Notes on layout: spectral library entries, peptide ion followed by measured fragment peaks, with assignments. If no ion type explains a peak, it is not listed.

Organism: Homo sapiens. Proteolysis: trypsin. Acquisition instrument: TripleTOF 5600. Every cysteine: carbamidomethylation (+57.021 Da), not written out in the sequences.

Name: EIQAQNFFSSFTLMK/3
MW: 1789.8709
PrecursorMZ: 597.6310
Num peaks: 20
86.096 23 imm L/I
120.079 100 imm F
147.113 10 y1+
225.123 13 b2-H2O+
278.155 13 y2+
353.185 20 b3-H2O+
371.198 14 b3+
424.227 16 b4-H2O+
425.197 9 b4-NH3+
442.224 10 b4+
492.287 13 y4+
552.286 15 b5-H2O+
684.331 23 b6+
708.376 36 y6-H2O+
795.404 16 y7-H2O+
813.397 17 b7-H2O+
813.431 68 y7+
831.418 11 y14++
960.484 16 y8+
1107.550 13 y9+
Estimated confidence: near certain

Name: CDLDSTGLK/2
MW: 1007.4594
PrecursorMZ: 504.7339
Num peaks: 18
86.097 20 imm L/I
147.115 11 y1+
229.120 9 DL internal
248.069 19 a2+
276.067 71 b2+
317.223 33 y3+
361.147 12 a3+
418.267 21 y4+
487.289 11 y5-H2O+
495.736 28 precursor-H2O++
496.219 9 precursor-NH3++
602.313 17 y6-H2O+
620.324 100 y6+
715.406 13 y7-H2O+
733.400 99 y7+
749.269 9 b7+
830.410 16 y8-H2O+
848.431 42 y8+
Estimated confidence: near certain